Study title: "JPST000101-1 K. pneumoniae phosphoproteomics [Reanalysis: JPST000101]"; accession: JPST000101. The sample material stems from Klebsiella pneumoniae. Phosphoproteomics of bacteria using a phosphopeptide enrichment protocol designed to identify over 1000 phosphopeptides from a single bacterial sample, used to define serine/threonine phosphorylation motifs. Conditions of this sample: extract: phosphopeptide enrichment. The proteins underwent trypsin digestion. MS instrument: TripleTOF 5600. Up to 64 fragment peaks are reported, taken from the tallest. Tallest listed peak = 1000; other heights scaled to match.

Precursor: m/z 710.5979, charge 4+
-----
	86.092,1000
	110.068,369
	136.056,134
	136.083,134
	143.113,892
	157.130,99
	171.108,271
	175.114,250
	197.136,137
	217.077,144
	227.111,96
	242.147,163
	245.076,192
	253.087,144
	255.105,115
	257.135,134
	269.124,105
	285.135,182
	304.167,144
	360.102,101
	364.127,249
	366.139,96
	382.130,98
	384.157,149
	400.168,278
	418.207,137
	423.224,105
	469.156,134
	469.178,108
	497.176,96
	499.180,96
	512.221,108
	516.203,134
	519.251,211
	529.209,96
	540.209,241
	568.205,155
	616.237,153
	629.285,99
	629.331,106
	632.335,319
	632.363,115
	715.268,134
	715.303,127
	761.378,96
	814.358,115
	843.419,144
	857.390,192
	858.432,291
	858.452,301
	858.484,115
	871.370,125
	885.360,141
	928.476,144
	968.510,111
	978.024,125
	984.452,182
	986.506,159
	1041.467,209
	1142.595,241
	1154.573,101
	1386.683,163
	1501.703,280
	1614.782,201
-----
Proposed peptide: GLADEDHFVGLAIDEDRQPELTNER [0.99]
Modifications: none
Elemental formula: C120H187N35O45
Calculated monoisotopic mass: 2838.3420 Da
Precursor mass error: +7.2 ppm
Matched intensity: 30%
Organism: Klebsiella pneumoniae
Neutral mass: 2838.362 Da
Matched peaks:
b3: 242.15
y2: 304.17
y3: 418.21
b10-H2O++: 512.22
y4: 519.25
internal-EDHF: 529.21
y5: 632.34
y6: 761.38
y14++: 843.42
y7: 858.43
b8: 885.36
y16++: 928.48
b9: 984.45
y8: 986.51
b10: 1041.47
y9: 1142.60
b11: 1154.57
y11: 1386.68
y12: 1501.70
y13: 1614.78